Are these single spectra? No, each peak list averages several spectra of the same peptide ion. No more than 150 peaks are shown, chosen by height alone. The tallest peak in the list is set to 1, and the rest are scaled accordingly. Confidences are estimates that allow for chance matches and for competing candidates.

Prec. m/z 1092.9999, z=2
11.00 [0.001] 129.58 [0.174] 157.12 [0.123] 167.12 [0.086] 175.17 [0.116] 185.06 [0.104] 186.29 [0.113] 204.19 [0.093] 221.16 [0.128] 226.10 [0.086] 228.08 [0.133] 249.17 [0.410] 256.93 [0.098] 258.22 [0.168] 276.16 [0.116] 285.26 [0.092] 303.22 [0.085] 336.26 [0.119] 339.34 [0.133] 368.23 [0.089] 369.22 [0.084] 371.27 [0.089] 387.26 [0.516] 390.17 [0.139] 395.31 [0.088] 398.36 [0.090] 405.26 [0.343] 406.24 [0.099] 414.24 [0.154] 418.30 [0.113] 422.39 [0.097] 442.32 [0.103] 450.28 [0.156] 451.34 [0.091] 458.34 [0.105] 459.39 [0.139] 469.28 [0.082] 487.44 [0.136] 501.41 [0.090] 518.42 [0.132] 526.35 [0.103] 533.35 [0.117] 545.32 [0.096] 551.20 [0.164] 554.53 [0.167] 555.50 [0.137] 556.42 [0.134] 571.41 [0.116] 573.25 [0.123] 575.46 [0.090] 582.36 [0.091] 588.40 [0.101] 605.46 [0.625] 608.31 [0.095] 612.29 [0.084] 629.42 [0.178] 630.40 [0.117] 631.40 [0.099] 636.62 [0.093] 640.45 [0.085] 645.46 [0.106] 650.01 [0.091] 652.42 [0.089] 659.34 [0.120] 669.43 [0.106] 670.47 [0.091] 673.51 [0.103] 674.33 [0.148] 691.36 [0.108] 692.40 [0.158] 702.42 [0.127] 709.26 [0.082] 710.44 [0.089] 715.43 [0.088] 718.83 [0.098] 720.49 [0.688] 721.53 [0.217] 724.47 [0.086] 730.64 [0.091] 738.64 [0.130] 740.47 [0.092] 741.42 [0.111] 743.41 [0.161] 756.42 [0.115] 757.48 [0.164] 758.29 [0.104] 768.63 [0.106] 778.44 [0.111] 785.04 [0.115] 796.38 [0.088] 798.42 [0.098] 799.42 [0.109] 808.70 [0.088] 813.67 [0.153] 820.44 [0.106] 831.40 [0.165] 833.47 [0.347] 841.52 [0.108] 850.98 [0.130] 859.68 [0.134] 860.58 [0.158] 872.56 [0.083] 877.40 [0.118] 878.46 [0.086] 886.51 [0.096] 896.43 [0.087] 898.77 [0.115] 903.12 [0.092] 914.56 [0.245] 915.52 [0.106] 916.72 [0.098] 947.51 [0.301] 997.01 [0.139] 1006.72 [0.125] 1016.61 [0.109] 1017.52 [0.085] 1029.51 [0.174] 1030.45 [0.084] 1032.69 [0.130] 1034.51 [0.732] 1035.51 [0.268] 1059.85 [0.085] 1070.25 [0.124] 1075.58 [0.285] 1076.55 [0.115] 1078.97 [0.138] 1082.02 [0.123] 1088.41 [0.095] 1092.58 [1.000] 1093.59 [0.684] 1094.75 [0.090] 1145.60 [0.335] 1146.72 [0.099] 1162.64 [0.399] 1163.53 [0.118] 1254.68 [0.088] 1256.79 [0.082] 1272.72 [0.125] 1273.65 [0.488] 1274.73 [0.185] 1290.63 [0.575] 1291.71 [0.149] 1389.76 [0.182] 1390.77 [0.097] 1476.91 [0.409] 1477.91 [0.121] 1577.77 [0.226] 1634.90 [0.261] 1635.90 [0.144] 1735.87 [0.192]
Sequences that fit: {"M[+15.9949]TSNTGTSVQQSNIDSIEEK": 0.99}
Modifications: oxidation on M1
Elemental formula: C86H145N25O39S
Theoretical neutral mass: 2183.9852 Da
Share of listed intensity explained: 44%
Stretches of unproven order: M1-T2, E19-K20
Peaks accounted for:
a2: 221.16
b2: 249.17
y2-H2O: 258.22
y2: 276.16
b3: 336.26
y3-H2O: 387.26
y3: 405.26
y3 M+1: 406.24
b4: 450.28
y4: 518.42
b5-H2O: 533.35
b5: 551.20
y5: 605.46
b6: 608.31
b7-H2O: 691.36
b7-NH3: 692.40
y6-H2O: 702.42
b7: 709.26
y6: 720.49
y6 M+1: 721.53
b8-H2O: 778.44
b8: 796.38
y7: 833.47
b9-H2O: 877.40
y8: 947.51
y9: 1034.51
y9 M+1: 1035.51
y10-NH3: 1145.60
y10-NH3 M+1: 1146.72
y10: 1162.64
y10 M+1: 1163.53
y11-NH3: 1273.65
y11-NH3 M+1: 1274.73
y11: 1290.63
y11 M+1: 1291.71
y12: 1389.76
y12 M+1: 1390.77
y13: 1476.91
y13 M+1: 1477.91
y14: 1577.77
y15: 1634.90
y15 M+1: 1635.90
y16: 1735.87

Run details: Sample species: Zea mays. Fragmentation mode: HCD. Fragments were measured at unit resolution, so match them within 0.5 m/z.